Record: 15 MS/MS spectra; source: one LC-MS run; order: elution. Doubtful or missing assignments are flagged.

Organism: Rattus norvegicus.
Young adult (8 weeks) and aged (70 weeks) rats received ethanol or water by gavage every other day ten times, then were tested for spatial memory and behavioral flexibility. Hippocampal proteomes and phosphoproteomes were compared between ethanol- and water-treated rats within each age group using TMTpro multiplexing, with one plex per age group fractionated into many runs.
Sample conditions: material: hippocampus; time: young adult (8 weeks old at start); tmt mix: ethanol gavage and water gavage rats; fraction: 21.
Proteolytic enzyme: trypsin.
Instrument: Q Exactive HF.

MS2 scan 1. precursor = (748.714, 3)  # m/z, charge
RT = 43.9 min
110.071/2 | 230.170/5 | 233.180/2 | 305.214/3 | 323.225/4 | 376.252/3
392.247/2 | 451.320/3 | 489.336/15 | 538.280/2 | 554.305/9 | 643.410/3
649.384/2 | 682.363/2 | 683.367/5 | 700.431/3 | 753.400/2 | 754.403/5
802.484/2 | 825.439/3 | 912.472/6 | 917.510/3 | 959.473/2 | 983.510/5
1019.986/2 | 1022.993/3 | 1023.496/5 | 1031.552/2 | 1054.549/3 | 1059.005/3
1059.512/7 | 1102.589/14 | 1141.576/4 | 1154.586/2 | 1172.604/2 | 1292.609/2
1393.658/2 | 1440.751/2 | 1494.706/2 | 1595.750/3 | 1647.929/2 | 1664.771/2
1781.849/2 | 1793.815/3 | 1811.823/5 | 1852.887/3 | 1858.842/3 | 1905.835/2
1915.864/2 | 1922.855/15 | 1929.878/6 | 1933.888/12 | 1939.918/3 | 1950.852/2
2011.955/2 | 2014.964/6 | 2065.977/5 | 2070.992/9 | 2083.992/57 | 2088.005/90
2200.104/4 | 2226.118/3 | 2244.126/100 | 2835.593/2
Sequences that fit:
1. (+304.21)-SASVTTTTMTGGGGEEK(+304.21) with a sodium ion in place of a proton (+21.982 Da) (unlocalised) (prob. 0.40)
Peaks accounted for: 305.214 (tag ion), 392.247 (b1), 451.320 (y1), 649.384 (b4), 959.473 (y7), 1292.609 (y10), 1393.658 (y11), 1494.706 (y12), 1595.750 (y13), 1664.771 (b15), 1781.849 (y15), 1793.815 (b16), 1852.887 (y16), 2244.126 (precursor)

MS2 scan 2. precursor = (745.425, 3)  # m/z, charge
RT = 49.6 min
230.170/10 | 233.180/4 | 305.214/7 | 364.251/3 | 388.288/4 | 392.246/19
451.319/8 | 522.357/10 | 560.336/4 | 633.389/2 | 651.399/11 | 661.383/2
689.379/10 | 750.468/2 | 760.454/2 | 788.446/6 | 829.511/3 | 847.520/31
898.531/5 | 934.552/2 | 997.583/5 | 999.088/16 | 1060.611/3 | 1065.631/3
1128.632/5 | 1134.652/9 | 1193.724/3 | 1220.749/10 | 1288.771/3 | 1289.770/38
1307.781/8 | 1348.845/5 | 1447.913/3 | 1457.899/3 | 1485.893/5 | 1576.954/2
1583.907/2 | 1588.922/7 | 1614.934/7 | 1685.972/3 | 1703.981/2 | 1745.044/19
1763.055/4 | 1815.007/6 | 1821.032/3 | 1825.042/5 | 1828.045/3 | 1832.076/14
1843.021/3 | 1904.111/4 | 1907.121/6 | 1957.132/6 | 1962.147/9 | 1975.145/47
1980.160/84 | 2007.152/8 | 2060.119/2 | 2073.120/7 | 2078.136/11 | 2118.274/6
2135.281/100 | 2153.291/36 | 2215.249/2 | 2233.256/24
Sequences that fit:
1. (+304.21)-SPAEVK(+304.21)S(+79.97)PVEAK(+304.21) (prob. 0.99)
Calculated mass: 2233.2541 Da | Residues whose order the peaks leave open: P2-A3
Peaks accounted for: 305.214 (tag ion), 364.251 (a1), 392.246 (b1), 451.319 (y1), 522.357 (y2), 560.336 (b3), 633.389 (y3-18), 651.399 (y3), 661.383 (a4), 689.379 (b4), 750.468 (y4), 760.454 (a5), 788.446 (b5), 829.511 (y5-18), 847.520 (y5), 1220.749 (b6), 1289.770 (b7-98), 1348.845 (y7-98), 1447.913 (y8-98), 1485.893 (b9-98), 1576.954 (y9-98), 1614.934 (b10-98), 1685.972 (b11-98), 1745.044 (y11-98), 1843.021 (y11)

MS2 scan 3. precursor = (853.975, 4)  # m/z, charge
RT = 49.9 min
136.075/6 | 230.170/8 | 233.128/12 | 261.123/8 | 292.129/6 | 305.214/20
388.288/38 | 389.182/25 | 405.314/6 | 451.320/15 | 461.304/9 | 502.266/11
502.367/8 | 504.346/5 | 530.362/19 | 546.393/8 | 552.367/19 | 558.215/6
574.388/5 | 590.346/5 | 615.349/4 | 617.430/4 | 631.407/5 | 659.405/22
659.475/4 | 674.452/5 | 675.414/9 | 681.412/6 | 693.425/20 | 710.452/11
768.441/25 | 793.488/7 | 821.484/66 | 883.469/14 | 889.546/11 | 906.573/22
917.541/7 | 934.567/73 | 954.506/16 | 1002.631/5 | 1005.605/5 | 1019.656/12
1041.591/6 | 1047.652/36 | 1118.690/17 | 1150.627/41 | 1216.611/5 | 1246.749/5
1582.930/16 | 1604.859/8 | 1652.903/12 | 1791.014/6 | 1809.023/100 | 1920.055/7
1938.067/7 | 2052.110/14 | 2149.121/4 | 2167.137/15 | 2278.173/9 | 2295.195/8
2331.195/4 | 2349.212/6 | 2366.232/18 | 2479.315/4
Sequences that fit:
1. K(+304.21)PYQLIAQDNEPEK(+304.21)PVADSETK(+304.21) (prob. 0.90)
2. (+304.21)-KPYQLIAQDNEPEK(+304.21)PVADSETK(+304.21) (prob. 0.05)
The peaks do not settle the modification site.
Calculated mass: 3411.8707 Da | Residues whose order the peaks leave open: K1-P2, P12-E13, P15-V16
Peaks accounted for (first sequence): 136.075 (imm(Y)), 233.128 (internal PY-28), 261.123 (internal PY), 292.129 (internal YQ), 305.214 (tag ion), 389.182 (internal PYQ), 405.314 (a1), 451.320 (y1), 502.266 (internal PYQL), 502.367 (a2), 530.362 (b2), 552.367 (y2), 615.349 (internal PYQLI), 659.405 (internal PEK(+304.21)), 675.414 (b3-18), 681.412 (y3), 693.425 (b3), 768.441 (y4), 793.488 (a4), 821.484 (b4), 883.469 (y5), 906.573 (a5), 917.541 (b5-17), 934.567 (b5), 954.506 (y6), 1019.656 (a6), 1047.652 (b6), 1118.690 (b7), 1150.627 (y8), 1246.749 (b8), 1582.930 (y9), 1604.859 (b11), 1791.014 (y11-18), 1809.023 (y11), 1920.055 (y12-18), 1938.067 (y12), 2052.110 (y13), 2149.121 (y14-18), 2167.137 (y14), 2278.173 (y15-17), 2295.195 (y15), 2349.212 (y16-17), 2366.232 (y16), 2479.315 (y17)

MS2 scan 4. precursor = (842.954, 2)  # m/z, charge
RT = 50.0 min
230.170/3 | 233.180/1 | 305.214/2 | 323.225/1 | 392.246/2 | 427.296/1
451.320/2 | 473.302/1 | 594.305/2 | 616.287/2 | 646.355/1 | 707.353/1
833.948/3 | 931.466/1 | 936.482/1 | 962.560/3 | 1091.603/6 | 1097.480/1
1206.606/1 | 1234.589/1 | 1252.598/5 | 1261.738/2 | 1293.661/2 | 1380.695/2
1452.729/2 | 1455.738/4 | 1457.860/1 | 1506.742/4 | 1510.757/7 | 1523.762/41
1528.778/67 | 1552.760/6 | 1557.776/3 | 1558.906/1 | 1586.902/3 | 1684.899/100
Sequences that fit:
1. (+304.21)-SSDEAYAIAK(+304.21) + a sodium ion in place of a proton (+21.982 Da) (site open) (prob. 0.40)
Peaks accounted for: 305.214 (tag ion), 392.246 (b1), 451.320 (y1), 594.305 (b3), 833.948 (precursor-18^2), 1091.603 (y7), 1234.589 (b9), 1293.661 (y9), 1684.899 (precursor)

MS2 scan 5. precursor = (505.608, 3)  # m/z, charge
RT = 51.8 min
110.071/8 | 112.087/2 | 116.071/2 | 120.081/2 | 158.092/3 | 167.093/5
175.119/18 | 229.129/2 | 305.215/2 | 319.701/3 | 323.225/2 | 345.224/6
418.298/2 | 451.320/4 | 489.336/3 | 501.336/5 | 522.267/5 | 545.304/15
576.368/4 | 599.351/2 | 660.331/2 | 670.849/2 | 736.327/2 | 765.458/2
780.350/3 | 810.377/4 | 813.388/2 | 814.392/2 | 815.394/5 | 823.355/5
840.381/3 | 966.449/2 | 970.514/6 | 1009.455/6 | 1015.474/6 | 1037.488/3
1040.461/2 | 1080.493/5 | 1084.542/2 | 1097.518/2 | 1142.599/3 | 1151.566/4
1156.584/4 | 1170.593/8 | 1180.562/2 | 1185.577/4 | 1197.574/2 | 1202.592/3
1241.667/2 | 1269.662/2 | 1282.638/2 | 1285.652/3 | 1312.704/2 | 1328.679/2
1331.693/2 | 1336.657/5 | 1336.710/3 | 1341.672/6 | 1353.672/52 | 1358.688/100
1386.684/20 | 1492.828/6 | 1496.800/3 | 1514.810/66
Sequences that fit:
1. (+304.21)-LASVSADAEVAR with a sodium ion in place of a proton (+21.982 Da) (unlocalised) (prob. 0.90)
Peaks accounted for: 112.087 (imm(R-17)), 158.092 (y1-17), 175.119 (y1), 229.129 (y2-17), 305.215 (tag ion), 345.224 (y3), 418.298 (b1), 489.336 (b2), 545.304 (y5), 576.368 (b3), 736.327 (y7-17), 823.355 (y8-17), 840.381 (y8), 970.514 (b7), 1009.455 (y10-17), 1080.493 (y11-17), 1097.518 (y11), 1142.599 (a9), 1170.593 (b9), 1241.667 (a10), 1269.662 (b10), 1514.810 (precursor)

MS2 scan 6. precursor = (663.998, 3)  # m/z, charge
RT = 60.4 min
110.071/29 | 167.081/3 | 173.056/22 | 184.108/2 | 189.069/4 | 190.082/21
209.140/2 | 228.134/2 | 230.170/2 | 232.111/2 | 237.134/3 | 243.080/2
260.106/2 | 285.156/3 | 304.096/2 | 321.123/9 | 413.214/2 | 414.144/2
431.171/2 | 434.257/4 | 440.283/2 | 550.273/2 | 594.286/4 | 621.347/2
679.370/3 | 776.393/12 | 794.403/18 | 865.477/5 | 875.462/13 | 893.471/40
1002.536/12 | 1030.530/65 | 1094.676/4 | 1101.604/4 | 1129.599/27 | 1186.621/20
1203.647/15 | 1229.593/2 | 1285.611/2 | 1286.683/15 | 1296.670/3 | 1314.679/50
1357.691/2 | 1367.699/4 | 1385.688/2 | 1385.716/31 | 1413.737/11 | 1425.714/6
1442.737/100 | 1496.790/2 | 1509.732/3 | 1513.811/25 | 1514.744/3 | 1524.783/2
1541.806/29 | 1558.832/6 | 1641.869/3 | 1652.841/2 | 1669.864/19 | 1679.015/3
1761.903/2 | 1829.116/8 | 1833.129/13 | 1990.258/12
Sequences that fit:
1. (+304.21)-EC(+57.02)ISVHVGQAGVQMGN (prob. 0.99)
Calculated mass: 1988.9733 Da | Residues whose order the peaks leave open: I3-S4, G15-N16
Peaks accounted for: 110.071 (imm(H)), 173.056 (y2-17), 189.069 (internal MG), 190.082 (y2), 209.140 (internal VH-28), 228.134 (internal VQ), 232.111 (internal QM-28), 237.134 (internal VH), 260.106 (internal QM), 285.156 (internal VGQ), 304.096 (y3-17), 321.123 (y3), 431.171 (y4-18), 434.257 (b1), 594.286 (b2), 679.370 (a3), 776.393 (b4-18), 794.403 (b4), 865.477 (a5), 875.462 (b5-18), 893.471 (b5), 1002.536 (a6), 1030.530 (b6), 1101.604 (a7), 1129.599 (b7), 1186.621 (b8), 1286.683 (a9), 1296.670 (b9-18), 1314.679 (b9), 1367.699 (b10-18), 1385.716 (b10), 1425.714 (b11-17), 1442.737 (b11), 1513.811 (a12), 1524.783 (b12-17), 1541.806 (b12), 1641.869 (a13), 1652.841 (b13-17), 1669.864 (b13)

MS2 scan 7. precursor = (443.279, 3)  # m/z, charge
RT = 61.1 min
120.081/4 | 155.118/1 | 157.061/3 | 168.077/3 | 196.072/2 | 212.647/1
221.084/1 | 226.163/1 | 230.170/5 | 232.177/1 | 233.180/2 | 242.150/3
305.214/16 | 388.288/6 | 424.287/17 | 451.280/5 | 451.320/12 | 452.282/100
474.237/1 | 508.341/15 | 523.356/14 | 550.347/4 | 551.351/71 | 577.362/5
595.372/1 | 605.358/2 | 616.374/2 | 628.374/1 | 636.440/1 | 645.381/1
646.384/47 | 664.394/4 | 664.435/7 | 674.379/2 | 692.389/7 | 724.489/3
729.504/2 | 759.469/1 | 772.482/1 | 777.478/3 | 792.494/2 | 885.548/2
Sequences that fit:
1. (+304.21)-FVLS(-18.01)SGK(+304.21) (prob. 0.75)
2. (+304.21)-FVLSS(-18.01)GK(+304.21) (prob. 0.15)
The peaks do not settle the modification site.
Peaks accounted for (first sequence): 120.081 (imm(F)), 157.061 (internal S(-18.01)S), 226.163 (y1^2), 305.214 (tag ion), 424.287 (a1), 451.320 (y1), 452.282 (b1), 508.341 (y2), 523.356 (a2), 551.351 (b2), 577.362 (y3-18), 595.372 (y3), 636.440 (a3), 646.384 (y4-18), 664.394 (y4), 664.435 (b3), 759.469 (y5-18), 777.478 (y5)

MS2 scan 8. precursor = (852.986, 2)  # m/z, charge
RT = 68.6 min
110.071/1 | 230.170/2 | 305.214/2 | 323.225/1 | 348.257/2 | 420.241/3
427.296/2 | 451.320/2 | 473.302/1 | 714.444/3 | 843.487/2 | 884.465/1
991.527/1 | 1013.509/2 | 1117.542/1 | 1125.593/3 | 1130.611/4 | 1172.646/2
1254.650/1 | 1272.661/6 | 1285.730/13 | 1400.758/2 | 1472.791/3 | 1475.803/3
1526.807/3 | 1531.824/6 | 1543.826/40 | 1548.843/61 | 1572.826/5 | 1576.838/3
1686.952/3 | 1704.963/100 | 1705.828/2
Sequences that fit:
1. (+304.21)-DLSLEEIQK(+304.21) and a sodium ion in place of a proton (+21.982 Da), position not fixed by the fragments (prob. 0.40)
Peaks accounted for: 305.214 (tag ion), 420.241 (b1), 451.320 (y1), 843.487 (y4), 1013.509 (b6), 1172.646 (y7), 1254.650 (b8), 1285.730 (y8), 1704.963 (precursor)

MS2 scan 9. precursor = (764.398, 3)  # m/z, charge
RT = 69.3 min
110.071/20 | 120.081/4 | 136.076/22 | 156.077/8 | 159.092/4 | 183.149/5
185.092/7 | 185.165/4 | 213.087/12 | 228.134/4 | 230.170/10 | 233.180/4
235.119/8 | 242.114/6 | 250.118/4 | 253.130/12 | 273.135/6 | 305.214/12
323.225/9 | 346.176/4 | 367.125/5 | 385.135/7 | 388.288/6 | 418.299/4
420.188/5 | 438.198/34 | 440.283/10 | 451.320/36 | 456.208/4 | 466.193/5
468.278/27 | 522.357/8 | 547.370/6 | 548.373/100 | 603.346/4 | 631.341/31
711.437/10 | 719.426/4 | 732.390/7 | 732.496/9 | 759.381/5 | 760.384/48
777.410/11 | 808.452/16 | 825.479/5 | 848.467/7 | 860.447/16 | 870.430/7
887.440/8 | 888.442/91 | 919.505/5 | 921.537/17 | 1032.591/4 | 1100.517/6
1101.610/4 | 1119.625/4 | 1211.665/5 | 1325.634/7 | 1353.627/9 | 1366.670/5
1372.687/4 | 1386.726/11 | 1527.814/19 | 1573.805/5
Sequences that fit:
1. (+304.21)-YYEQPDN(-17.03)GVLNYPK(+304.21) (prob. 0.50)
2. (+304.21)-YYEQPDNGVLN(-17.03)YPK(+304.21) (prob. 0.20)
The peaks do not settle the modification site.
Peaks accounted for (first sequence): 136.076 (imm(Y)), 185.092 (internal PD-28), 213.087 (internal PD), 228.134 (internal LN), 305.214 (tag ion), 367.125 (internal PDN(-17.03)G), 440.283 (a1), 451.320 (y1), 466.193 (internal PDN(-17.03)GV), 468.278 (b1), 548.373 (y2), 603.346 (a2), 631.341 (b2), 711.437 (y3), 732.390 (a3), 760.384 (b3), 808.452 (y4-17), 825.479 (y4), 860.447 (a4), 870.430 (b4-18), 888.442 (b4), 921.537 (y5-17), 1100.517 (b6), 1325.634 (a9), 1353.627 (b9), 1386.726 (y10-17)

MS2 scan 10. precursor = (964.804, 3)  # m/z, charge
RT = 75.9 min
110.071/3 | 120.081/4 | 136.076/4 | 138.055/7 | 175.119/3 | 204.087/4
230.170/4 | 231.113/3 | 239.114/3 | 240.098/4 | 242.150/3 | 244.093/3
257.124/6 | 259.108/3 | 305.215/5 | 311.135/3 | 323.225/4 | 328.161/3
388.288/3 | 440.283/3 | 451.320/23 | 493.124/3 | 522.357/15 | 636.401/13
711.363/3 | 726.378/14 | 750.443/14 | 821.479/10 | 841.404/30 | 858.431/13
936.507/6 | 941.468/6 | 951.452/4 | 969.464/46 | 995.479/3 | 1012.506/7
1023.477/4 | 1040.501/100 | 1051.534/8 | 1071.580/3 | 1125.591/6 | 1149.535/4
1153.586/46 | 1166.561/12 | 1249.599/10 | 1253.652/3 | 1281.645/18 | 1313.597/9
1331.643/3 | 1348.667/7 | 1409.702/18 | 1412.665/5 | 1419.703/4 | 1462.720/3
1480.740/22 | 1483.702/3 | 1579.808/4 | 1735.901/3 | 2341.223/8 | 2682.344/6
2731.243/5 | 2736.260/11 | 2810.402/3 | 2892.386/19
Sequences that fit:
1. (+304.21)-Q(-17.03)FYDQALQQAVM(+15.99)DDDANNAK(+304.21) (prob. 0.60)
2. (+304.21)-QFYDQ(-17.03)ALQQAVM(+15.99)DDDANNAK(+304.21) (prob. 0.15)
The peaks do not settle the modification site.
Peaks accounted for (first sequence): 120.081 (imm(F)), 136.076 (imm(Y)), 242.150 (internal LQ), 244.093 (internal DQ), 257.124 (internal QQ), 305.215 (tag ion), 328.161 (internal QQA), 451.320 (y1), 493.124 (internal M(+15.99)DDD), 522.357 (y2), 636.401 (y3), 726.378 (b3), 750.443 (y4), 821.479 (y5), 841.404 (b4), 936.507 (y6), 941.468 (a5), 951.452 (b5-18), 969.464 (b5), 1012.506 (a6), 1023.477 (b6-17), 1040.501 (b6), 1051.534 (y7), 1125.591 (a7), 1149.535 (y8-17), 1153.586 (b7), 1166.561 (y8), 1249.599 (y9-64), 1253.652 (a8), 1281.645 (b8), 1313.597 (y9), 1348.667 (y10-64), 1409.702 (b9), 1412.665 (y10), 1419.703 (y11-64), 1462.720 (b10-18), 1480.740 (b10), 1483.702 (y11), 1579.808 (b11), 2892.386 (precursor)

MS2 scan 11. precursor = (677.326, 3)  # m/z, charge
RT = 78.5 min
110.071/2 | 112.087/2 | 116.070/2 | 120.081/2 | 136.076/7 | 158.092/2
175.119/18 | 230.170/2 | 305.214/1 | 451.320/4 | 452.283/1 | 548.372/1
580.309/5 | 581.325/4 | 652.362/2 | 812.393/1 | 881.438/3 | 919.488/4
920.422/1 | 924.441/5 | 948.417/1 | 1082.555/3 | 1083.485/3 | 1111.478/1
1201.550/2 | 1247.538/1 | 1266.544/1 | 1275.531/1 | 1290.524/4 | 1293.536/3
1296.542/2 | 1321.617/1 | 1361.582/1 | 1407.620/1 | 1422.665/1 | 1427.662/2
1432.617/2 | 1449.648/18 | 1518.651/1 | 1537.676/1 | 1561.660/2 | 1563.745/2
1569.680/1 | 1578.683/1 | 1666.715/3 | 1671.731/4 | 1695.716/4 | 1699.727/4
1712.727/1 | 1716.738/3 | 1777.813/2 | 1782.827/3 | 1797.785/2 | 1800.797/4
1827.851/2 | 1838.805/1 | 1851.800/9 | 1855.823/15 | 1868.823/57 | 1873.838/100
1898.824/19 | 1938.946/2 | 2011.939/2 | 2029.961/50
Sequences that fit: no confident match

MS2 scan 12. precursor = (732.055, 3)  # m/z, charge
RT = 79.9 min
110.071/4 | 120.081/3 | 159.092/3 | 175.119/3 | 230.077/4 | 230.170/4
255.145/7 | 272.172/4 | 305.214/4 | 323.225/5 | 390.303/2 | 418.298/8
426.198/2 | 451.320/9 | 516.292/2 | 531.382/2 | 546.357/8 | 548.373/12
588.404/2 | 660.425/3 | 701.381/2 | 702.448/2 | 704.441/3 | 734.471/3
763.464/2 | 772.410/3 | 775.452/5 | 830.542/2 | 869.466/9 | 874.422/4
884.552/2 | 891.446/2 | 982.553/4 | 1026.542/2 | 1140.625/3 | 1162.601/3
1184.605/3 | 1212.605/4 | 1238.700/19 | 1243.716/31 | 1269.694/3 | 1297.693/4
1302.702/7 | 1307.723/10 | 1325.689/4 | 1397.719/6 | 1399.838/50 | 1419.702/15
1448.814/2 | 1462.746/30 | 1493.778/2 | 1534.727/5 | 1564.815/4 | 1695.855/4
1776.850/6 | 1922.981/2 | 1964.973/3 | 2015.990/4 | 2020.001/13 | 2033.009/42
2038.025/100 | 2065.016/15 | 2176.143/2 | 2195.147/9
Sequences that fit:
1. (+304.21)-ILEDQESALPAAMVQPR and a sodium ion in place of a proton (+21.982 Da), position not fixed by the fragments (prob. 0.90)
Peaks accounted for: 175.119 (y1), 255.145 (y2-17), 272.172 (y2), 305.214 (tag ion), 390.303 (a1), 418.298 (b1), 531.382 (b2), 660.425 (b3), 701.381 (y6), 772.410 (y7), 775.452 (b4), 869.466 (y8), 982.553 (y9), 1140.625 (y11), 1184.605 (a8), 1212.605 (b8), 1297.693 (a9), 1325.689 (b9), 1419.702 (y13), 1493.778 (b11), 1534.727 (y14), 1564.815 (b12), 1695.855 (b13), 1776.850 (y16), 1922.981 (b15)

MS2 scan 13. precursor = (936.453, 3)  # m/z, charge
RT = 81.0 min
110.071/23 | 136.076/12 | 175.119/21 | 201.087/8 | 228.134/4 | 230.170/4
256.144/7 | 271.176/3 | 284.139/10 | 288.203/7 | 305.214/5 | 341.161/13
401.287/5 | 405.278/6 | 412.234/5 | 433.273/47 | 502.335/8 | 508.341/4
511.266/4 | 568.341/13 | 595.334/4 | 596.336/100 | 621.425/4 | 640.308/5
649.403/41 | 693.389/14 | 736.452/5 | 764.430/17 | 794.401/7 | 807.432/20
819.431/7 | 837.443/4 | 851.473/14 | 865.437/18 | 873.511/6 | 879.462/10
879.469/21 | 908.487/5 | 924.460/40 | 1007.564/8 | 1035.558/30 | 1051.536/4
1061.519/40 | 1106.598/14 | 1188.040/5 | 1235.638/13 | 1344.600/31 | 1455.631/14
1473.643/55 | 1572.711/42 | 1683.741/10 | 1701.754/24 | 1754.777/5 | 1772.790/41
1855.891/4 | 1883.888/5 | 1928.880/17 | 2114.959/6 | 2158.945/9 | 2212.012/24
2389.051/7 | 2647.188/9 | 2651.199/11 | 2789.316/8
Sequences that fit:
1. (+304.21)-QYPWGVAEVEN(-17.03)GEHC(+57.02)DFTILR (prob. 0.70)
Peaks accounted for: 110.071 (imm(H)), 136.076 (imm(Y)), 175.119 (y1), 201.087 (internal AE), 228.134 (internal GVA), 256.144 (internal PW-28), 271.176 (y2-17), 284.139 (internal PW), 288.203 (y2), 305.214 (tag ion), 341.161 (internal PWG), 401.287 (y3), 405.278 (a1), 433.273 (b1), 502.335 (y4), 511.266 (internal PWGVA), 568.341 (a2), 596.336 (b2), 640.308 (internal PWGVAE), 649.403 (y5), 693.389 (b3), 764.430 (y6), 851.473 (a4), 879.469 (b4), 924.460 (y7), 1007.564 (a6), 1035.558 (b6), 1061.519 (y8), 1106.598 (b7), 1188.040 (y20^2), 1235.638 (b8), 1344.600 (y11), 1455.631 (y12-18), 1473.643 (y12), 1572.711 (y13), 1683.741 (y14-18), 1701.754 (y14), 1754.777 (y15-18), 1772.790 (y15), 1855.891 (a14), 1883.888 (b14), 1928.880 (y17), 2114.959 (y18), 2158.945 (b16), 2212.012 (y19), 2389.051 (b18-18)

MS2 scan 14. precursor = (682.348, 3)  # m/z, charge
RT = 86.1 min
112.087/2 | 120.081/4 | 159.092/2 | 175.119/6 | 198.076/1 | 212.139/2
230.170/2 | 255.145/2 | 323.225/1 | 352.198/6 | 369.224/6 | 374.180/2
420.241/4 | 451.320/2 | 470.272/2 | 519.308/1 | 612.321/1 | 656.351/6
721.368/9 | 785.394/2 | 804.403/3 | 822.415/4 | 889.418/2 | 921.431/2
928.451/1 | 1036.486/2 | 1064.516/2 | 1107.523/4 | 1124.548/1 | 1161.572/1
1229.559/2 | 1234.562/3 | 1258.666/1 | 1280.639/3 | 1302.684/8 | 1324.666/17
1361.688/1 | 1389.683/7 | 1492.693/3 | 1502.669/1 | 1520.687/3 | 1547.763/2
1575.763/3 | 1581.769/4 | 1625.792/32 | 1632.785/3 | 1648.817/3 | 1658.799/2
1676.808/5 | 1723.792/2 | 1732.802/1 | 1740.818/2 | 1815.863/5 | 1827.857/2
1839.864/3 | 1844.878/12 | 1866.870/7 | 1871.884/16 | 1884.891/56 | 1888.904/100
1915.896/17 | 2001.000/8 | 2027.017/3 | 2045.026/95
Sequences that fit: unassigned

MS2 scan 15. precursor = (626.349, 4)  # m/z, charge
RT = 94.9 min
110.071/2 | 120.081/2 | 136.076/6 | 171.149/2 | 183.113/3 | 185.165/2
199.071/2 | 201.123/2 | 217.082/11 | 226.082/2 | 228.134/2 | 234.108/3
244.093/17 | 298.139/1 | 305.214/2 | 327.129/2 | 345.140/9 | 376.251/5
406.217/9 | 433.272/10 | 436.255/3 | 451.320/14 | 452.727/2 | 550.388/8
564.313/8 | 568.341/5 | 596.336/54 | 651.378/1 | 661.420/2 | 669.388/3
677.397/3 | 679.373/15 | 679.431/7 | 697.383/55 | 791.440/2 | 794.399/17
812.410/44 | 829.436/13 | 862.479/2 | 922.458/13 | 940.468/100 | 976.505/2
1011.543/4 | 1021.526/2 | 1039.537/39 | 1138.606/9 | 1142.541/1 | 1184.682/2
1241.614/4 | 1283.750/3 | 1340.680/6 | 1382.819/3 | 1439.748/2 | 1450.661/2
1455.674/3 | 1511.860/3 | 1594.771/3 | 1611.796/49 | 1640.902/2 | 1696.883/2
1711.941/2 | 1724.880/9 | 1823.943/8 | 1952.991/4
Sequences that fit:
1. (+304.21)-MQINAEEVVVGDLVEVK(+304.21) plus a sodium ion in place of a proton (+21.982 Da), site not determined (prob. 0.90)
Peaks accounted for: 305.214 (tag ion), 436.255 (b1), 451.320 (y1), 550.388 (y2), 564.313 (b2), 661.420 (y3-18), 677.397 (b3), 679.431 (y3), 791.440 (b4), 862.479 (b5), 1142.541 (b7), 1241.614 (b8), 1340.680 (b9), 1439.748 (b10), 1511.860 (y11), 1594.771 (b12-17), 1611.796 (b12), 1640.902 (y12), 1696.883 (a13), 1711.941 (y13), 1724.880 (b13), 1823.943 (b14), 1952.991 (b15)